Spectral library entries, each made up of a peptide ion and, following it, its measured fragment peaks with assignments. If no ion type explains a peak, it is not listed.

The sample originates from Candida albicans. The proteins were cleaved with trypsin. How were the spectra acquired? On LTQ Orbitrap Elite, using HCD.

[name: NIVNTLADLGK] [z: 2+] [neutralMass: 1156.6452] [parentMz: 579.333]
129.103 [38] = y1-H2O
130.087 [22] = y1-NH3
147.114 [44] = y1
200.141 [100] = a2
204.135 [12] = y2
228.135 [28] = b2
310.178 [11] = b3-NH3
317.220 [13] = y3
432.248 [9] = y4
503.286 [9] = y5
831.459 [14] = y8
930.537 [22] = y9
P(correct): 0.99

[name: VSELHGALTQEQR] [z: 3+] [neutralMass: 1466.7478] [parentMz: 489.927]
101.072 [32] = imm Q
102.056 [15] = imm E
110.072 [100] = imm H
159.114 [28] = a2
169.098 [34] = b2-H2O
175.120 [45] = y1
187.108 [12] = b2
298.140 [22] = b3-H2O
303.179 [31] = y2
432.223 [24] = y3
467.228 [12] = int. SELH
520.271 [49] = y9²⁺
560.283 [27] = y4
576.814 [10] = y10²⁺
661.330 [30] = y5
684.849 [36] = y12²⁺
694.356 [12] = b7
774.416 [14] = y6
845.457 [16] = y7
902.474 [83] = y8
1039.533 [14] = y9
P(correct): 0.99

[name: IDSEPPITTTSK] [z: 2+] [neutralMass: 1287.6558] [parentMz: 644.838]
227.104 [2] = int. EP
229.120 [42] = b2
234.146 [4] = y2
298.141 [17] = b3-H2O
308.198 [5] = int. PPI
316.152 [18] = b3
332.111 [3] = int. DSE
335.194 [3] = y3
374.218 [7] = y7²⁺
409.248 [4] = int. PPIT
417.201 [3] = a4
422.745 [43] = y8²⁺
427.185 [7] = b4-H2O
436.243 [7] = y4
445.196 [3] = b4
510.296 [3] = int. PPITT
537.292 [14] = y5
611.344 [4] = int. PPITTT
650.379 [2] = y6
747.429 [24] = y7
826.472 [6] = y8-H2O
844.482 [100] = y8
973.527 [3] = y9
1060.558 [12] = y10
1175.586 [9] = y11
P(correct): 0.99

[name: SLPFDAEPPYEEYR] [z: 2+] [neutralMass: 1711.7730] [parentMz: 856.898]
120.082 [42] = imm F
136.077 [15] = imm Y
173.130 [18] = a2
175.120 [20] = y1
183.115 [12] = b2-H2O
201.123 [7] = b2
338.186 [9] = y2
360.158 [48] = int. PFD
431.195 [18] = int. PFDA
477.223 [6] = y7²⁺
560.237 [16] = int. PFDAE
936.422 [9] = y7-NH3
953.441 [100] = y7
1082.490 [12] = y8
1153.519 [14] = y9
1268.549 [15] = y10
1415.604 [5] = y11
1416.595 [6] = y11 isotope
1512.657 [6] = y12
P(correct): 0.99